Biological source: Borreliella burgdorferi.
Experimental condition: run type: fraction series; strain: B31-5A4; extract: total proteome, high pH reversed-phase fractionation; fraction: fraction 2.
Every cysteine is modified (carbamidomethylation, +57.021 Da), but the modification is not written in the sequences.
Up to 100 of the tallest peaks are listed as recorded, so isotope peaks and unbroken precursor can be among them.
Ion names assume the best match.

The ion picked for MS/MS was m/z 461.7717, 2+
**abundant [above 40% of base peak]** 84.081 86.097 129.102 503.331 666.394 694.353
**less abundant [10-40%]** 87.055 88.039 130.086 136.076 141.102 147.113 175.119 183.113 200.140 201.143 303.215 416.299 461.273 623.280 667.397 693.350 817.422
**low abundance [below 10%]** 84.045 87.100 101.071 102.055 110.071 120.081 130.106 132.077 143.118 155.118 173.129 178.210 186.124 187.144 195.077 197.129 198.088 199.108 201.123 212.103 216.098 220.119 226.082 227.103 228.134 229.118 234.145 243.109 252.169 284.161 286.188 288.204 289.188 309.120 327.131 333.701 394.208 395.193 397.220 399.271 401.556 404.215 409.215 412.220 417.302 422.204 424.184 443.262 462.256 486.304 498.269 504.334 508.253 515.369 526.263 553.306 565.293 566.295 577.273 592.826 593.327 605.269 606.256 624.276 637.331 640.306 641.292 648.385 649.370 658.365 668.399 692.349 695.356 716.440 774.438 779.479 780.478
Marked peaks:
mz,ion
84.081,immonium K-NH3
86.097,immonium L/I
87.100,immonium L/I M+1
136.076,immonium Y
175.119,y1+
252.169,y4++
286.188,y2-NH3+
303.215,y2+
333.701,y5++
399.271,y3-NH3+
416.299,y3+
417.302,y3+ M+1
486.304,y4-NH3+
503.331,y4+
504.334,y4+ M+1
648.385,y5-H2O+
649.370,y5-NH3+
666.394,y5+
667.397,y5+ M+1
668.399,y5+ M+2
779.479,y6+
780.478,y6+ M+1
Proposed peptide: (ac)-TIYSIKR - near certain
Calculated monoisotopic mass: 921.5284 Da
Error: +0.5 ppm
Order not shown by the fragments: none